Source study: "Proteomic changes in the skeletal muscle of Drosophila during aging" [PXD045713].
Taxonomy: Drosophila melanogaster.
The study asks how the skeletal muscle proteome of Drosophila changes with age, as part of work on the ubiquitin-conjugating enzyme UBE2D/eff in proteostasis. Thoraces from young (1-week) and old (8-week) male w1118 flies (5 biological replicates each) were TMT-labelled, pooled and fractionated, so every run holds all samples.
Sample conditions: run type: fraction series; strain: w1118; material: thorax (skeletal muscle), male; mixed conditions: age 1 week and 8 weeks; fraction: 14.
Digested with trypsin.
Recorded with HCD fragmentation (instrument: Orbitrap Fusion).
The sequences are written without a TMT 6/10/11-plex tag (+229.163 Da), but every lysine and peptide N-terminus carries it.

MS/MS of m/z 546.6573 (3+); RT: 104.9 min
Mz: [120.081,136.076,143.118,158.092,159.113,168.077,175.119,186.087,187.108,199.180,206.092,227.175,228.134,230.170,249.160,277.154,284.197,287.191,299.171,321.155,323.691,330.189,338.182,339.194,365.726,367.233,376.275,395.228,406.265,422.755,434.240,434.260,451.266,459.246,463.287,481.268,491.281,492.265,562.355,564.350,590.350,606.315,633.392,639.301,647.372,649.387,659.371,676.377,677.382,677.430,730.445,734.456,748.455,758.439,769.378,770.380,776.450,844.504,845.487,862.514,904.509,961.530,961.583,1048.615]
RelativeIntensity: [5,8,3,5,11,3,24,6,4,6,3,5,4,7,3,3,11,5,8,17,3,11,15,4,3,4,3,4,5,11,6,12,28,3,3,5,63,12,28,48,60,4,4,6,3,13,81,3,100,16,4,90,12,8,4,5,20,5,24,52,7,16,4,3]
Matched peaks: 677.382 -> b5, 734.456 -> y6, 659.371 -> b5-H2O, 491.281 -> b3, 590.350 -> b4, 862.514 -> y7, 564.350 -> y4, 451.266 -> y3, 562.355 -> a4, 175.119 -> y1, 845.487 -> y7-NH3, 776.450 -> b6, 321.155 -> y2-NH3, 961.530 -> b8, 677.430 -> y5, 338.182 -> y2, 649.387 -> a5, 748.455 -> a6, 434.260 -> b2, 284.197 -> int(GII), 159.113 -> int(VS-CO), 758.439 -> b6-H2O, 299.171 -> int(QGI), 136.076 -> Imm-Y, 904.509 -> b7, 230.170 -> whole tag, 199.180 -> int(II-CO), 434.240 -> y3-NH3, 186.087 -> int(QG), 158.092 -> y1-NH3, 227.175 -> int(II), 120.081 -> Imm-F, 406.265 -> a2, 287.191 -> b1, 187.108 -> int(VS), 228.134 -> int(VQ), 961.583 -> y8, 249.160 -> int(IY-CO), 463.287 -> a3, 1048.615 -> y9, 277.154 -> int(IY)
Candidate: GFGVSVQGIIIYR, 0.99
Modifications: only the fixed ones | Formula: C74[13C]4H125N18[15N]O19 | Calculated monoisotopic mass: 1636.9504 Da | Bonds covered: 12 of 12 | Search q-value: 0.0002 | From protein: ADP,ATP carrier protein (sesB, Q26365) | Measured neutral mass: 1636.950 Da